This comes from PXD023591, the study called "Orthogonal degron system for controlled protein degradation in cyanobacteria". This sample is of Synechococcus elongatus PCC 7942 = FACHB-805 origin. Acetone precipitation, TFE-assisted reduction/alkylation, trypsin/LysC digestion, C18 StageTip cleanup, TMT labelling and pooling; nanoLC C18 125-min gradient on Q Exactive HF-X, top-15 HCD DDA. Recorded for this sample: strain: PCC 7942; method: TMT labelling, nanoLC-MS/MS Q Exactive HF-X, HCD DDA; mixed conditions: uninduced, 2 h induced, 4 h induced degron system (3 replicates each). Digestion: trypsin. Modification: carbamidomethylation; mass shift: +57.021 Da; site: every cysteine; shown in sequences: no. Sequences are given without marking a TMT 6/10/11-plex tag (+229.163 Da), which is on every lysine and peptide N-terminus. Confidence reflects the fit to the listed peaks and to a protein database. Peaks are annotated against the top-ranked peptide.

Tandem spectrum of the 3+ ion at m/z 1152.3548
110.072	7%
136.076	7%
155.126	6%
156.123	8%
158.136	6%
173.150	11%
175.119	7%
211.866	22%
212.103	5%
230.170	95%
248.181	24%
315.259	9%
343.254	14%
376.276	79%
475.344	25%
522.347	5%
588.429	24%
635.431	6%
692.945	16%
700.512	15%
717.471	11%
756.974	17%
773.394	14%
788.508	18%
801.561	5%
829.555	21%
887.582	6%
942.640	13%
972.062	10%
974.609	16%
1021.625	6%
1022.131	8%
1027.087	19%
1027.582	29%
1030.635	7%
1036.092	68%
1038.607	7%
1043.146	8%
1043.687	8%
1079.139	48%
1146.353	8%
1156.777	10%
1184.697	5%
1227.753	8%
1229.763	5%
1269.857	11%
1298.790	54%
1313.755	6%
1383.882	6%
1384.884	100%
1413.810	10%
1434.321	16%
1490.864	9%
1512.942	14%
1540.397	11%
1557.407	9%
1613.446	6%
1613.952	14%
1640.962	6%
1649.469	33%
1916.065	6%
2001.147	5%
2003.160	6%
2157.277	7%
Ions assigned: 376.28 = y1+ +K, 475.34 = y2+ +V, 588.43 = y3+ +L, 717.47 = y4+ +E, 788.51 = y5+ +A, 887.58 = y6+ +V, 974.61 = y7+ +S, 1298.79 = y10+ +PNI, 1413.81 = y11+ +D, 972.06 = y15++, 1036.09 = y16++ +Q, 1313.76 = y21++, 343.25 = b1+ +L, 700.51 = b2+ +K, 829.56 = b3+ +E, 942.64 = b4+ +L, 1043.69 = b5+ +T, 522.35 = b5++, 1156.78 = b6+ +L, 1269.86 = b7+ +L, 635.43 = b7++, 1384.88 = b8+ +D, 692.95 = b8++, 1512.94 = b9+ +Q, 756.97 = b9++, 1021.63 = b13++, 2157.28 = b14+ +D, 1079.14 = b14++, 1184.70 = b16++ +PN, 1434.32 = b21++, 1490.86 = b22++ +L, 1540.40 = b23++ +V, 1027.09 = y16-H2O++, 1027.58 = y16-NH3++, 315.26 = a1+, 801.56 = a3+, 1146.35 = precursor-H2O+++, 212.10 = internal PN, 136.08 = Imm-Y, 230.17 = whole tag, 1022.13 = b13++ isotope
Suggested sequence: LKELTLLDQPYIRDPNISVAELVK (secure, 99%)
Modifications: only the fixed ones; Elemental formula: C150[13C]12H271N34[15N]3O44; Theoretical neutral mass: 3454.0419 Da; Intensity explained: 79%; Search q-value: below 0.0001; Protein: Elongation factor Ts (tsf, Q31K58); Residues: 154-177; Taxon: Synechococcus elongatus; Stretches of unproven order: P10-R13, P15-N16